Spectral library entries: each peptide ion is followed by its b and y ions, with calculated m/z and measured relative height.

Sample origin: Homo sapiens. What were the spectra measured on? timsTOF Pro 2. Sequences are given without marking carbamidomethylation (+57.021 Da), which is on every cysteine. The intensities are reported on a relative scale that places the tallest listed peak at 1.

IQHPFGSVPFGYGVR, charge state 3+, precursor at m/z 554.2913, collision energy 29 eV
379.209|0.419 = b3
384.195|0.756 = b7++
398.211|1.000 = y7++
494.272|0.378 = y4
551.294|0.896 = y5
623.330|0.145 = b5
641.833|0.424 = y12++
680.352|0.302 = b6
698.362|0.901 = y6
767.383|0.395 = b7
795.415|0.982 = y7
866.452|0.576 = b8
981.515|0.285 = y9
1110.573|0.238 = b10
1167.595|0.331 = b11
1185.605|0.401 = y11
1282.658|0.285 = y12

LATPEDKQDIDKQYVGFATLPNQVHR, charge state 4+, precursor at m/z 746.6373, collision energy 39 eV
286.176|0.267 = b3
375.704|0.482 = y6++
411.246|0.274 = y3
499.743|0.361 = b9++
539.305|0.329 = y4
627.298|0.114 = b6
653.348|0.380 = y5
750.401|1.000 = y6
751.399|0.863 = y13++
755.393|0.286 = b7
823.407|0.247 = b14++
863.485|0.271 = y7
872.941|0.094 = b15++
883.452|0.247 = b8
901.452|0.298 = b16++
964.532|0.337 = y8
974.986|0.243 = b17++
998.479|0.035 = b9
1010.505|0.318 = b18++
1035.569|0.188 = y9
1061.029|0.329 = b19++
1182.638|0.118 = y10
1226.590|0.208 = b11
1239.659|0.282 = y11
1338.728|0.180 = y12
1482.743|0.243 = b13

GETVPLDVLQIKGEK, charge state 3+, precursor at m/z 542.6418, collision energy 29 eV
288.119|0.197 = b3
333.177|0.112 = y3
461.272|0.488 = y4
515.301|0.373 = y9++
571.843|0.167 = y10++
574.356|0.195 = y5
620.369|1.000 = y11++
669.903|0.142 = y12++
702.414|0.197 = y6
720.427|0.288 = y13++
740.406|0.252 = b14++
815.499|0.375 = y7
914.567|0.137 = y8
1029.594|0.260 = y9
1142.678|0.219 = y10
1239.731|0.088 = y11

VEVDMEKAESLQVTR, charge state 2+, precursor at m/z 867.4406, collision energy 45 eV
375.235|0.653 = y3
443.214|0.782 = b4
503.294|0.792 = y4
574.254|0.733 = b5
703.297|0.327 = b6
703.410|0.089 = y6
831.392|0.515 = b7
832.452|0.891 = y7
902.429|1.000 = b8
903.489|0.644 = y8
1031.471|0.297 = b9
1031.584|0.634 = y9
1160.627|0.901 = y10
1291.667|0.555 = y11
1359.646|0.475 = b12
1406.694|0.544 = y12

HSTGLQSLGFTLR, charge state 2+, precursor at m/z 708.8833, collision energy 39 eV
225.098|0.620 = b2
389.251|0.670 = y3
496.251|0.510 = b5
536.319|0.840 = y4
593.341|0.870 = y5
624.310|1.000 = b6
706.425|0.280 = y6
711.342|0.870 = b7
793.457|0.640 = y7
824.426|0.680 = b8
921.515|0.920 = y8
1028.516|0.460 = b10
1034.599|0.220 = y9
1091.621|0.090 = y10
1192.668|0.760 = y11
1242.648|0.390 = b12
1279.700|0.260 = y12

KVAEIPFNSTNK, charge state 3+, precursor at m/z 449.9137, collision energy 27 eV
282.143|0.210 = y5++
362.203|0.186 = y3
404.203|0.213 = y7++
428.250|0.394 = b4
449.235|0.257 = y4
450.253|0.272 = b8++
525.267|0.198 = y9++
541.334|1.000 = b5
563.278|0.618 = y5
638.387|0.207 = b6
710.347|0.358 = y6
785.456|0.177 = b7
807.400|0.260 = y7
920.484|0.027 = y8

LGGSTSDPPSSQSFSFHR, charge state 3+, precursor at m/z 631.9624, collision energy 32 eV
312.178|0.018 = y2
459.246|0.109 = y3
546.278|0.218 = y4
590.281|0.162 = y10++
618.273|0.125 = b7
638.807|1.000 = y11++
693.347|0.079 = y5
696.321|0.365 = y12++
715.326|0.081 = b8
739.837|0.149 = y13++
780.379|0.139 = y6
833.876|0.116 = y15++
862.387|0.199 = y16++
890.898|0.239 = y17++
899.411|0.016 = b10
908.437|0.144 = y7
986.443|0.072 = b11
995.469|0.069 = y8
1082.501|0.109 = y9
1179.554|0.074 = y10
1201.533|0.083 = b13
1276.607|0.116 = y11

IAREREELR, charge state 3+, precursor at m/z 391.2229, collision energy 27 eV
351.698|0.841 = y5++
378.212|1.000 = b6++
494.270|0.516 = y7++
529.789|0.949 = y8++
546.288|0.446 = y4
702.389|0.630 = y5
831.432|0.535 = y6
884.458|0.357 = b7
987.533|0.057 = y7

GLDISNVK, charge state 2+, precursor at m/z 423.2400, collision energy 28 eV
246.181|0.290 = y2
286.140|0.215 = b3
360.224|0.280 = y3
447.256|0.369 = y4
486.256|0.093 = b5
560.340|0.631 = y5
675.367|1.000 = y6
699.367|0.187 = b7
788.451|0.140 = y7

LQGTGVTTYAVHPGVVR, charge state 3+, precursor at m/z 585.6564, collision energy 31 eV
332.698|0.357 = y6++
400.219|0.324 = b4
527.330|1.000 = y5
549.806|0.305 = y10++
556.309|0.211 = b6
600.330|0.605 = y11++
614.820|0.113 = b12++
649.864|0.202 = y12++
664.389|0.211 = y6
678.375|0.587 = y13++
728.899|0.512 = y14++
757.410|0.892 = y15++
758.404|0.657 = b8
763.457|0.408 = y7
834.494|0.615 = y8
997.558|0.221 = y9
1098.605|0.221 = y10
1199.653|0.268 = y11

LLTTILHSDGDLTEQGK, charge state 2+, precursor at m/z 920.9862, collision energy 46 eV
332.193|0.846 = y3
542.355|0.752 = b5
562.283|1.000 = y5
655.439|0.556 = b6
675.367|0.461 = y6
792.498|0.573 = b7
847.416|0.085 = y8
879.530|0.598 = b8
962.443|0.385 = y9
994.557|0.325 = b9
1049.475|0.539 = y10
1166.605|0.590 = b11
1186.533|0.265 = y11
1279.689|0.077 = b12
1299.618|0.513 = y12
1412.702|0.333 = y13
1509.780|0.402 = b14
1614.797|0.470 = y15

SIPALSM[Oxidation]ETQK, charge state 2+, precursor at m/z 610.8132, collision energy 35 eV
376.219|0.392 = y3
652.297|0.716 = y5
739.329|0.921 = y6
852.413|0.471 = y7
923.450|1.000 = y8
1020.503|0.392 = y9

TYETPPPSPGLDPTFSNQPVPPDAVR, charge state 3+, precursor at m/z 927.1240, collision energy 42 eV
327.682|0.526 = y6++
345.224|0.769 = y3
394.161|0.289 = b3
425.743|0.491 = y8++
495.209|0.382 = b4
590.309|0.341 = y11++
654.357|0.434 = y6
663.844|0.358 = y12++
689.314|0.353 = b6
753.425|0.197 = y7
850.478|1.000 = y8
873.399|0.283 = b8
953.987|0.699 = y18++
978.537|0.266 = y9
1046.029|0.462 = y20++
1092.580|0.052 = y10
1140.557|0.370 = b11
1143.082|0.301 = y22++
1193.605|0.116 = y23++
1255.584|0.266 = b12
1453.685|0.064 = b14
1600.753|0.428 = b15
1687.785|0.208 = b16